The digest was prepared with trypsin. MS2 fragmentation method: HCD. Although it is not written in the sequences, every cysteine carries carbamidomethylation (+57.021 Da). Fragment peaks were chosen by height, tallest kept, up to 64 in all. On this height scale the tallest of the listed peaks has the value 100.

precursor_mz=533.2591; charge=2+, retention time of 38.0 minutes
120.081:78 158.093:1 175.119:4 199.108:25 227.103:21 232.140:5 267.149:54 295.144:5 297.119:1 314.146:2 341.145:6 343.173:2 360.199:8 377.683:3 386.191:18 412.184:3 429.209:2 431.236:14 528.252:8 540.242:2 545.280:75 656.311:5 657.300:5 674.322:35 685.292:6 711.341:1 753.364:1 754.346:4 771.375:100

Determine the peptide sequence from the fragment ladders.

Precursor: m/z 533.2591; charge: 2+; neutral mass: 1064.504 Da.

y fragments, read from the C-terminus, starting with one water and one proton (19.018):
y1 175.119: +156.101 = R
y2 232.140: +57.021 = G
y3 360.199: +128.059 = Q
y4 431.236: +71.037 = A
y5 545.280: +114.044 = N
y6 674.322: +129.042 = E
y7 771.375: +97.053 = P
Whole peptide (MH+) minus the last y ion: 294.14 = a mass that would fit F + F

These steps get as far as [294.14]PENAQGR, leaving the gaps open.

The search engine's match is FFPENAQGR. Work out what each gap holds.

The gap of 294.14 is FF, calculated 294.137.
Total: 1064.504 Da calculated, 1064.504 Da from the precursor.

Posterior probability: 99%
Annotation: 175.119 (y1), 232.140 (y2), 360.199 (y3), 431.236 (y4), 545.280 (y5), 674.322 (y6), 771.375 (y7), 386.191 (y7^2), 295.144 (b2), 158.093 (y1-NH3), 343.173 (y3-NH3), 528.252 (y5-NH3), 656.311 (y6-H2O), 657.300 (y6-NH3), 753.364 (y7-H2O), 754.346 (y7-NH3), 267.149 (a2), 199.108 (internal-PE-CO), 227.103 (internal-PE), 314.146 (internal-NAQ), 341.145 (internal-PEN), 412.184 (internal-PENA), 540.242 (internal-PENAQ), 120.081 (F immonium)